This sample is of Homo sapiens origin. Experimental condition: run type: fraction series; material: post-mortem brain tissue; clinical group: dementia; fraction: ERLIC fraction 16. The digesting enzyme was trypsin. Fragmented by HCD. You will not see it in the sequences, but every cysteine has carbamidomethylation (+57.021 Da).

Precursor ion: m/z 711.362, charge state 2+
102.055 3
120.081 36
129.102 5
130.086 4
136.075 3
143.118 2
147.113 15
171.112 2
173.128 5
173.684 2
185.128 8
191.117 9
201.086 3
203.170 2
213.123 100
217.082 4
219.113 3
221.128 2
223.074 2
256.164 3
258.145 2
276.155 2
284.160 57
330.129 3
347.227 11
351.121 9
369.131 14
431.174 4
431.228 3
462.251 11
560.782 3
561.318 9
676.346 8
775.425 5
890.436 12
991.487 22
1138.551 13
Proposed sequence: [Acetyl]-GLAFTDVDVDSIK (99%)
Modified residues: acetylation on the N-terminus; Matched intensity: 86%; Backbone bonds with an ion: 10 of 12; Protein's organism: Homo sapiens; Observed mass: 1420.709 Da; Stretches of unproven order: G1-L2, S11-I12
Assigned peaks: 120.081 [F immonium]; 129.102 [y1-H2O]; 130.086 [y1-NH3]; 147.113 [y1]; 185.128 [a2]; 191.117 [internal AF-CO]; 213.123 [b2]; 217.082 [internal TD]; 219.113 [internal AF]; 256.164 [a3]; 284.160 [b3]; 330.129 [internal DVD]; 347.227 [y3]; 431.174 [internal TDVD]; 431.228 [b4]; 462.251 [y4]; 560.782 [y10-H2O++]; 561.318 [y5]; 676.346 [y6]; 775.425 [y7]; 890.436 [y8]; 991.487 [y9]; 1138.551 [y10]